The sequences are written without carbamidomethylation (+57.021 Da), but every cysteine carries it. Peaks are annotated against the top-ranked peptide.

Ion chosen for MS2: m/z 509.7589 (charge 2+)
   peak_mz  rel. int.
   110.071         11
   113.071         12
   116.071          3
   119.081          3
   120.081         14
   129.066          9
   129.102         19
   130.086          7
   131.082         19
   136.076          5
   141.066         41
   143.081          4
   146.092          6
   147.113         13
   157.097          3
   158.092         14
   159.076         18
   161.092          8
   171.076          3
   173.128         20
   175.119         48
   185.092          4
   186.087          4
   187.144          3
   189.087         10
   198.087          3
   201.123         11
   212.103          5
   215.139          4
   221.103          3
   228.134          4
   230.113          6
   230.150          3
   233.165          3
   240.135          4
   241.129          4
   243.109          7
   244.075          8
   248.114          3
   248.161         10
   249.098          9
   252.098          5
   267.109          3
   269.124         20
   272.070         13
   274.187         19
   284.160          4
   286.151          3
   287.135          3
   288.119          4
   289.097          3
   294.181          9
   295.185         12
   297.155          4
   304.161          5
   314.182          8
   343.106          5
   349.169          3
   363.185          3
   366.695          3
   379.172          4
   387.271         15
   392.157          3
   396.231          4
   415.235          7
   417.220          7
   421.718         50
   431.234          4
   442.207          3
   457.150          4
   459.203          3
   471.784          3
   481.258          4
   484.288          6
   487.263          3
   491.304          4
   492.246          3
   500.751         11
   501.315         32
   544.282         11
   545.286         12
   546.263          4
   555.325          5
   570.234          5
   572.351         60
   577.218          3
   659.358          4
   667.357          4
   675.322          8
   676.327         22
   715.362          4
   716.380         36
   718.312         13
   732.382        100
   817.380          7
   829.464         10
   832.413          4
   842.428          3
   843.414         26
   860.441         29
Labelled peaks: 732.382 = y6, 572.351 = y5, 175.119 = y1, 141.066 = b2-H2O, 501.315 = y4, 860.441 = y7, 843.414 = y7-NH3, 269.124 = b3-H2O, 131.082 = a2, 274.187 = y2, 159.076 = b2, 387.271 = y3, 158.092 = y1-NH3, 500.751 = precursor-H2O 2+, 230.113 = internal TQ, 484.288 = y4-NH3, 555.325 = y5-NH3, 212.103 = internal TQ-H2O, 715.362 = y6-NH3, 186.087 = internal AN, 228.134 = internal NL, 459.203 = internal CANL, 287.135 = b3, 289.097 = internal QC, 366.695 = y6 2+
Proposed peptide: GTQCANLVR (confidence 99%)
Modified residues: only the fixed ones | Calculated mass: 1017.5026 Da | Precursor error: +0.7 ppm | Share of listed intensity explained: 47% | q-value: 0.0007 | Source protein: Uridylate kinase (A0A0F7SRV9) | Residues: 30-38 | Taxon: Phaffia rhodozyma | Neutral mass: 1017.503 Da

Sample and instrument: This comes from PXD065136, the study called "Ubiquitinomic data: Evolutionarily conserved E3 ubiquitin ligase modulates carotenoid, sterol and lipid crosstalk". Biological source: Phaffia rhodozyma. Sample details: strain: CBS 6938; genotype: wild type; material: cells; time: 12 h culture; extract: K-ε-GG ubiquitin remnant peptide enrichment. Protein digestion was performed with trypsin. Acquisition: HCD on Q Exactive HF-X.